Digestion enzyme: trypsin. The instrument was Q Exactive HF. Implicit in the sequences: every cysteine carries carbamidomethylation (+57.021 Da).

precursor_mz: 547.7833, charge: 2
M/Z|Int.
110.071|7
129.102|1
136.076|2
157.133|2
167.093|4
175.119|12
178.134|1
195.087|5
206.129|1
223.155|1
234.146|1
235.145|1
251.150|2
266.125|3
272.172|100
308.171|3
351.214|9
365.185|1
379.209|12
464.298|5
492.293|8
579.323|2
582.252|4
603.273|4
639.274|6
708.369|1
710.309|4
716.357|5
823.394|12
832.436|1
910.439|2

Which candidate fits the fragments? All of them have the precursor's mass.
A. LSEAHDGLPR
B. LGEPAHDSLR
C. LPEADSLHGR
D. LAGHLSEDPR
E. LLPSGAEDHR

D, which is LAGHLSEDPR. Matches among the b and y ions: 4 for A, 1 for B, 1 for C, 10 for D and 1 for E.

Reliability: 99%
Peak labels:
imm(H) 110.071
a(2)+ 157.133
internal GH-CO 167.093
y(1)+ 175.119
internal GH 195.087
internal HL-CO 223.155
internal HL 251.150
internal AGH 266.125
y(2)+ 272.172
internal GHL 308.171
a(4)+ 351.214
b(4)+ 379.209
a(5)+ 464.298
b(5)+ 492.293
b(6)+ 579.323
y(5)+ 603.273
b(7)+ 708.369
y(6)+ 716.357
b(8)+ 823.394
y(8)+ 910.439